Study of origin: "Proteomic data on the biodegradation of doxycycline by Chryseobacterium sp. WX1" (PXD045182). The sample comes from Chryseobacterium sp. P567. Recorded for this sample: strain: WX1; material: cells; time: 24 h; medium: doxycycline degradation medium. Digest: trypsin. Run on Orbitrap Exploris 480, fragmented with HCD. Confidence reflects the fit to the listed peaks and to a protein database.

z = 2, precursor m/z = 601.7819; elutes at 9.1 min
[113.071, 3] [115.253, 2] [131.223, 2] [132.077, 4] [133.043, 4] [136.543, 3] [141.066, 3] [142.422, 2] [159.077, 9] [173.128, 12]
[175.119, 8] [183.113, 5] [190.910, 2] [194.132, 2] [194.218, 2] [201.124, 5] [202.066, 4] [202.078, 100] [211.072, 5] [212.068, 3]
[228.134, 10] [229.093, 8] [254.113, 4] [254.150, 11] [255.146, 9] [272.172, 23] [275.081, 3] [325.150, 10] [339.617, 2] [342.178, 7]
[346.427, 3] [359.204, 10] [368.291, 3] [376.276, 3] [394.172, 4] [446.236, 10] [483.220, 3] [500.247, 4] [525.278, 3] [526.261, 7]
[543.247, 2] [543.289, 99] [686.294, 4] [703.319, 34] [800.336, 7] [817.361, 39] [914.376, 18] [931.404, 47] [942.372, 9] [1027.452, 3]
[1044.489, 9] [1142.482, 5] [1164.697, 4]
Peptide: ASLNNC(cam)PSSPR (0.99)
Modifications: carbamidomethylation on C6 | Elemental formula: C47H79N17O18S | Monoisotopic mass: 1201.5510 Da | Mass error: -1.4 ppm | Matched intensity: 61% | Order taken from the database: A1-S2, L3-N4
Labelled peaks: 133.04 (Imm-C(cam)); 141.07 (b2-H2O); 159.08 (b2); 173.13 (int(SL-CO)); 175.12 (y1); 183.11 (int(SL-H2O)); 201.12 (int(SL)); 228.13 (int(LN)); 229.09 (int(NN)); 254.15 (b3-H2O); 255.15 (y2-NH3); 272.17 (y2); 275.08 (int(NC(cam))); 342.18 (y3-NH3); 359.20 (y3); 446.24 (y4); 483.22 (b5-NH3); 500.25 (b5); 525.28 (y5-H2O); 526.26 (y5-NH3); 543.29 (y5); 686.29 (y6-NH3); 703.32 (y6); 800.34 (y7-NH3); 817.36 (y7); 914.38 (b9-NH3); 1044.49 (y9)